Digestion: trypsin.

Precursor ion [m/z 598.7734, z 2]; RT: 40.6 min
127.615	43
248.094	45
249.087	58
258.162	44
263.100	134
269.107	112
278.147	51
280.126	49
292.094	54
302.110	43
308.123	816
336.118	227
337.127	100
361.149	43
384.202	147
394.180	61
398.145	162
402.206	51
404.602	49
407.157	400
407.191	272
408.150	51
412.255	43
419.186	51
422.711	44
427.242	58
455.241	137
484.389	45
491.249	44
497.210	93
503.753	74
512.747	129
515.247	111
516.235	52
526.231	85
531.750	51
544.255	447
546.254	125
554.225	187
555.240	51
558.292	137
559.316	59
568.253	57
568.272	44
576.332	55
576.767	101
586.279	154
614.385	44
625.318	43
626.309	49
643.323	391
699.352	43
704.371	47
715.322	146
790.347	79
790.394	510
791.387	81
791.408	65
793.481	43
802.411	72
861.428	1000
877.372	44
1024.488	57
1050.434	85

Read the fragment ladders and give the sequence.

From precursor m/z 598.7734 and charge 2+, the neutral mass comes to 1195.532 Da.

y ions read from the C-terminal end; the starting point is water plus a proton (19.018):
y 407.191: +388.173 = a gap (residues unknown)
y 544.255: +137.064 = H
y 643.323: +99.068 = V
y 790.394: +147.071 = F
y 861.428: +71.034 = A
y 1024.488: +163.060 = Y
Subtract the last y ion from the whole peptide (MH+): 172.05 = D with the terminal +57.02

b series (read from the N-terminus; start 1.007, a proton):
b 336.118: +335.111 = a gap (residues unknown)
b 407.157: +71.039 = A
b 554.225: +147.068 = F
b 790.347: +236.122 = maybe H + V; order not shown
b 1050.434: +260.087 = maybe E + M; order not shown
Delta mass, final b ion to full peptide (MH+ minus water): 128.09 = K

What the steps support is [Carbamidomethyl]-DYAFVH<260.087>K; they leave the rest open.

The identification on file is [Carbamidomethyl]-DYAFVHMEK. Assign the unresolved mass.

ME weighs 260.083, for the gap of 260.087.
Whole peptide: calculated 1195.533 Da, measured 1195.532.

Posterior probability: 85%
Interpreted peaks: 407.19 -> y_3, 544.26 -> y_4, 643.32 -> y_5, 790.39 -> y_6, 861.43 -> y_7, 1024.49 -> y_8, 512.75 -> y_8²⁺, 336.12 -> b_2, 407.16 -> b_3, 554.23 -> b_4, 790.35 -> b_6, 1050.43 -> b_8, 625.32 -> y_5-H2O, 422.71 -> y_7-NH3²⁺, 308.12 -> a_2, 526.23 -> a_4, 269.11 -> int. HM, 384.20 -> int. FVH, 455.24 -> int. AFVH